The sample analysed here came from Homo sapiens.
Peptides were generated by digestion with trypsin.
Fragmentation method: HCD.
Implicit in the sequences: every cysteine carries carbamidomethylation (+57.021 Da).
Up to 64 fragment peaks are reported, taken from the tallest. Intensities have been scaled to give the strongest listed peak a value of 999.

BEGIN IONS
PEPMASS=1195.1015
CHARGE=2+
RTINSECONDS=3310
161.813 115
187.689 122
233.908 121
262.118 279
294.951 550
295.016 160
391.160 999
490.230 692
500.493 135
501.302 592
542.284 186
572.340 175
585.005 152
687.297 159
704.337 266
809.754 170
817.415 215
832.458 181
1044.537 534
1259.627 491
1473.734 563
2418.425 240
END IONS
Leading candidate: NFEVVDLVDVNTPDLM[Oxidation]APVSAK
P(correct): 0.99
Formula: C105H169N25O36S; Intensity explained: 69%; Cleavages seen: 10 of 21; Protein: Thioredoxin-interacting protein (TXNIP, Q9H3M7); Residues: 142-163; Observed mass: 2388.188 Da; Order taken from the database: N1-F2, V5-L7, D9-V10, N11-T12, P13-D14, L15-M16, P18-K22
Fragment assignments: 262.118 (b2+); 391.160 (b3+); 490.230 (b4+); 501.302 (y5+); 572.340 (y6+); 687.297 (b6-NH3+); 817.415 (b7+); 832.458 (y8+); 1044.537 (y10+); 1259.627 (y12+); 1473.734 (y14+)